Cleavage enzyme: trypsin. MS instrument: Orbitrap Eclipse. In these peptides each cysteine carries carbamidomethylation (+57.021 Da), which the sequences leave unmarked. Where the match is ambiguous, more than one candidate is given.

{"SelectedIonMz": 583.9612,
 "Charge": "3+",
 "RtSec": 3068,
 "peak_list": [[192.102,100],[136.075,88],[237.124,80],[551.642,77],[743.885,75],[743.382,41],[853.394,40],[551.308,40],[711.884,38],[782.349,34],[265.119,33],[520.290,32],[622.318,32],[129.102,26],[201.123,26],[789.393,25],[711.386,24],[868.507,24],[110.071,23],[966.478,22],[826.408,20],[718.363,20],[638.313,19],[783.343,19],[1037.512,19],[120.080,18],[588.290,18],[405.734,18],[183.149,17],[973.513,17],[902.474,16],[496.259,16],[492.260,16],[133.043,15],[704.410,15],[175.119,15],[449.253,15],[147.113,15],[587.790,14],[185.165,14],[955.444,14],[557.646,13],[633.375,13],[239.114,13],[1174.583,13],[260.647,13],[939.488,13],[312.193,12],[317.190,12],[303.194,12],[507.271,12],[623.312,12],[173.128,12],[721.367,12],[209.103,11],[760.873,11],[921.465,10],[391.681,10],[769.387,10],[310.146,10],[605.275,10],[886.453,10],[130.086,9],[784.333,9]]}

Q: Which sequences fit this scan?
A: YTPITHALACGGM(ox)TLK, confident

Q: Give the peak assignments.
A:
| m/z | ion |
|---|---|
| 110.071 | immonium H |
| 129.102 | y1-H2O |
| 130.086 | y1-NH3 |
| 133.043 | immonium C(cam) |
| 136.075 | immonium Y |
| 147.113 | y1 |
| 237.124 | a2 |
| 265.119 | b2 |
| 312.193 | internal-TPI |
| 391.681 | y7^2+ |
| 449.253 | b8^2+ |
| 520.290 | internal-PITHA |
| 587.790 | y11^2+ |
| 588.290 | y11^2+ 13C |
| 622.318 | y6 |
| 633.375 | internal-PITHAL |
| 638.313 | y12^2+ |
| 711.386 | y14-CH4SO^2+ |
| 711.884 | y14-CH4SO^2+ 13C |
| 743.382 | y14^2+ |
| 743.885 | y14^2+ 13C |
| 782.349 | y7 |
| 789.393 | y8-CH4SO |
| 853.394 | y8 |
| 902.474 | y9-CH4SO |
| 966.478 | y9 |
| 973.513 | y10-CH4SO |
| 1037.512 | y10 |
| 1174.583 | y11 |

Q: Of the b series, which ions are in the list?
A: b2 and b8.

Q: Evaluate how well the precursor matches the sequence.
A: +1.6 ppm, based on a calculated m/z of 583.9603.